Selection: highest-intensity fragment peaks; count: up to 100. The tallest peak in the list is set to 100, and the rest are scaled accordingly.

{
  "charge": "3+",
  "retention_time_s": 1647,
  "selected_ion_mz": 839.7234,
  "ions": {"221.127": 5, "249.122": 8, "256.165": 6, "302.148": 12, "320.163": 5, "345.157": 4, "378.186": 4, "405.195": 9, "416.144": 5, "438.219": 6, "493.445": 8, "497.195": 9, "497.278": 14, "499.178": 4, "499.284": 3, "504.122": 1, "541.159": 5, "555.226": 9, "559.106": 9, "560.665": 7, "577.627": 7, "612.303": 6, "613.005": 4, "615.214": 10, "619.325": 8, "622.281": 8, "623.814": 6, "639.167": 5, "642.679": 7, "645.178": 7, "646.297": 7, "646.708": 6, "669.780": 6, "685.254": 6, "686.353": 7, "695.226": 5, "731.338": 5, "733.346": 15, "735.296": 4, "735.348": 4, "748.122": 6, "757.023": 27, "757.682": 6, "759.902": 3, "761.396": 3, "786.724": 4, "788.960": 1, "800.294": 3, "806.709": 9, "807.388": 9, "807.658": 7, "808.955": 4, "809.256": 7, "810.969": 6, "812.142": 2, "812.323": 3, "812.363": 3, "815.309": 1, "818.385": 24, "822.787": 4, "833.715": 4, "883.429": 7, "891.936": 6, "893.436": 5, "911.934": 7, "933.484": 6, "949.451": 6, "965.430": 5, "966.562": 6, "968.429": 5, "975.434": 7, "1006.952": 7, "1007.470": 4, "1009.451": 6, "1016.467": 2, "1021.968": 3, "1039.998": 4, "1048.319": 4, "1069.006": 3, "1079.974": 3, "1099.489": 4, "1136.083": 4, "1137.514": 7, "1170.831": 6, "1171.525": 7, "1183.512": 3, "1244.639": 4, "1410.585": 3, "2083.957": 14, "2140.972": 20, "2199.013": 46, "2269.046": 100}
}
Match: TFAGGADDYM(ox)TKPFHKDEMIAR
Confidence: 90%
Modified residues: oxidation on M10; Molecular formula: C110H165N29O35S2; Calculated mass: 2516.1464 Da; Precursor mass error: +0.8 ppm; Matched intensity: 35%; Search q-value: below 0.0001; Species: Caulobacter vibrioides; Measured neutral mass: 2516.148 Da; Order taken from the database: T1-F2, Y9-T11, K12-D17, E18-M19, I20-R22
Ions assigned:
2269.046  y20
818.385  p-CH4SO(3+)
2140.972  y18
2083.957  y17
302.148  b3-H2O
249.122  b2
619.325  y5
1006.952  y16(2+)
883.429  y14-NH3(2+)
686.353  y11(2+)
949.451  y15(2+)
891.936  y14(2+)
320.163  b3
541.159  int(DDYM(ox))
221.127  a2
833.715  p-H2O(3+)
1099.489  y19(2+)
735.296  b8
1079.974  b19(2+)

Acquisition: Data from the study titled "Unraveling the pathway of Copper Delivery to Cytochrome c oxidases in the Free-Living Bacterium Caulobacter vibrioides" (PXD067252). Organism(s): Caulobacter vibrioides NA1000. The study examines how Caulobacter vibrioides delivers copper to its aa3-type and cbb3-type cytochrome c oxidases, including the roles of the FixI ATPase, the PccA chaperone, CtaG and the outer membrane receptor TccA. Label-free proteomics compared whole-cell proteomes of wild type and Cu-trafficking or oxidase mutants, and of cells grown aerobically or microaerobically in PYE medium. Protease for the digest: trypsin. Data were collected on timsTOF Pro.